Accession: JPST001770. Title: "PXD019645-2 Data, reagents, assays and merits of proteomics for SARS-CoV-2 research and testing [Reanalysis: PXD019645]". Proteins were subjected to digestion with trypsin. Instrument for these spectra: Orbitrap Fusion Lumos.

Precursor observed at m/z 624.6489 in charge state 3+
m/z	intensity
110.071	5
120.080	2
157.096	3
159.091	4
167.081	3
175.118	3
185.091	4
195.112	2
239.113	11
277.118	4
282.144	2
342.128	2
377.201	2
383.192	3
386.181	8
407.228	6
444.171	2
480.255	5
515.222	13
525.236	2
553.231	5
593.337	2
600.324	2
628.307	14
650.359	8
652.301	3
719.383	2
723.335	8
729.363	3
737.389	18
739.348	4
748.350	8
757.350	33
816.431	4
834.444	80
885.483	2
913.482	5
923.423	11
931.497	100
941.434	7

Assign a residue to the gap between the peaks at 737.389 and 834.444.
Observed 97.055, residue mass 97.053, matched to proline (P).

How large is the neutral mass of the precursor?
From (m/z − 1.00728) × 3 we get 1870.925 Da.

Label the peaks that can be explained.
{"y1+": 175.12, "y4+": 480.26, "y5+": 593.34, "y6+": 650.36, "y7+": 737.39, "y8+": 834.44, "y9+": 931.50, "b2+": 239.11, "b3+": 386.18, "b4+": 515.22, "b5+": 628.31, "b6+": 757.35, "b8+": 941.43, "y7-H2O+": 719.38, "y8-H2O+": 816.43, "y9-H2O+": 913.48, "b8-H2O+": 923.42, "int. PS-CO": 157.10, "int. PS-H2O": 167.08, "int. PS": 185.09, "int. PP": 195.11, "int. FE": 277.12, "int. PSP": 282.14, "immonium H": 110.07, "immonium F": 120.08}

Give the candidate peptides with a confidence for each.
THFELEPSPPSGLGFTR (very strong)

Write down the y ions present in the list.
y1, y4, y5, y6, y7, y8 and y9.

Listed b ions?
b2, b3, b4, b5, b6 and b8.

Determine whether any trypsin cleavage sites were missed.
No missed cleavages.

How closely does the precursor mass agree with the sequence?
The calculated m/z comes out at 624.6477, for an error of +1.9 ppm.